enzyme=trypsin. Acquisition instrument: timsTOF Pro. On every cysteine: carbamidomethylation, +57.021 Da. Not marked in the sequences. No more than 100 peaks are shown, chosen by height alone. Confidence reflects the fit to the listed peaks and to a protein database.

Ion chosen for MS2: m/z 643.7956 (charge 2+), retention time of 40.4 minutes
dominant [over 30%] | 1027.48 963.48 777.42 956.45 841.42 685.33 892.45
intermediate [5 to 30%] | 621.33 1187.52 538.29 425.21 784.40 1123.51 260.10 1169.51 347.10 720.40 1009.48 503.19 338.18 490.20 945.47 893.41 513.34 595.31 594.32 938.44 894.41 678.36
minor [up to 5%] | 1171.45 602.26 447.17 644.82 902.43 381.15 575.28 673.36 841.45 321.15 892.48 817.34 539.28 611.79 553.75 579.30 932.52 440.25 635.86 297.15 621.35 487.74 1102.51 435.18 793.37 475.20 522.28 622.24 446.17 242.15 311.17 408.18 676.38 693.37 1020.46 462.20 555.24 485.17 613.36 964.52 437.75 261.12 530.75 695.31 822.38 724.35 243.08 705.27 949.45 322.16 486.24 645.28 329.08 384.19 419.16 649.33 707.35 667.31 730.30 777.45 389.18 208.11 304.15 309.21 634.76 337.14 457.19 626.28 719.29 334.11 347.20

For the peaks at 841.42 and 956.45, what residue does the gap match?
Subtraction gives 115.03, which matches the residue mass of aspartate (D) (115.03).

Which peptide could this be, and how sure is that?
* VCADGVM[Oxidation]LSYR [almost certain]

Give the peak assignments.
338.18	y(2)
425.21	y(3)
538.29	y(4)
685.33	y(5)
784.40	y(6)
841.42	y(7)
956.45	y(8)
1027.48	y(9)
1187.52	y(10)
260.10	b(2)
446.17	b(4)
503.19	b(5)
602.26	b(6)
321.15	y(2)-NH3
408.18	y(3)-NH3
621.33	y(5)-CH4SO
667.31	y(5)-H2O
720.40	y(6)-CH4SO
384.19	y(6)-NH3++
777.42	y(7)-CH4SO
892.45	y(8)-CH4SO
938.44	y(8)-H2O
963.48	y(9)-CH4SO
1009.48	y(9)-H2O
1123.51	y(10)-CH4SO
1169.51	y(10)-H2O
485.17	b(5)-H2O
611.79	precursor-CH4SO++
261.12	internal-M[Oxidation]L
347.10	internal-CAD
419.16	internal-DGVM[Oxidation]

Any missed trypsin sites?
None present.

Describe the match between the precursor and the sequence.
The calculated m/z comes out at 643.7970, for an error of -2.2 ppm.

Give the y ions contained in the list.
y2, y3, y4, y5, y6, y7, y8, y9 and y10.

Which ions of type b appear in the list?
b2, b4, b5 and b6.